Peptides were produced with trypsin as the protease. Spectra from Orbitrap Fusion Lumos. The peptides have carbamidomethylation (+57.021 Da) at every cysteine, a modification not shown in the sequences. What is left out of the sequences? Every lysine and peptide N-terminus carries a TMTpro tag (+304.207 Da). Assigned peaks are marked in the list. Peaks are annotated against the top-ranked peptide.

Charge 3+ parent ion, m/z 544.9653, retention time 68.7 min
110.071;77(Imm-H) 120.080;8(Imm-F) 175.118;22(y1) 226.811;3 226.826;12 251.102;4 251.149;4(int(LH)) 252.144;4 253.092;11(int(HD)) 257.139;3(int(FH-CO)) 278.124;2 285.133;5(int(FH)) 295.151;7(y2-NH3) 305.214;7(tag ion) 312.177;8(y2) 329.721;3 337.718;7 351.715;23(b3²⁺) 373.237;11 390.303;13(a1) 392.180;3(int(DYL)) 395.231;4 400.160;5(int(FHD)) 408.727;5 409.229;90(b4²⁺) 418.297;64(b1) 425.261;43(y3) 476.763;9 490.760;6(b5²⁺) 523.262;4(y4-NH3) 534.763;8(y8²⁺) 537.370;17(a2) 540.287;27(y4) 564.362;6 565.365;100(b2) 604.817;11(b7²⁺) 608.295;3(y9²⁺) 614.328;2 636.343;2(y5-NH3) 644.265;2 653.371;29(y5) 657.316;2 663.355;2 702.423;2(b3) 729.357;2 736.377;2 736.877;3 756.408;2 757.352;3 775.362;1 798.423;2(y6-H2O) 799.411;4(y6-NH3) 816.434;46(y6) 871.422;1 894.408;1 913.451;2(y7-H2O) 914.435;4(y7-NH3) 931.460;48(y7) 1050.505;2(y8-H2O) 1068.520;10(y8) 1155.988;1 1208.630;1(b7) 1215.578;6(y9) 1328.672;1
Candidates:
1. LFHDYLDLHR - 99%
Formula: C70[13C]7H114N18[15N]2O19
Monoisotopic mass: 1631.8745 Da
Mass error: -0.2 ppm
Explained intensity: 88%
Order not shown by the fragments: none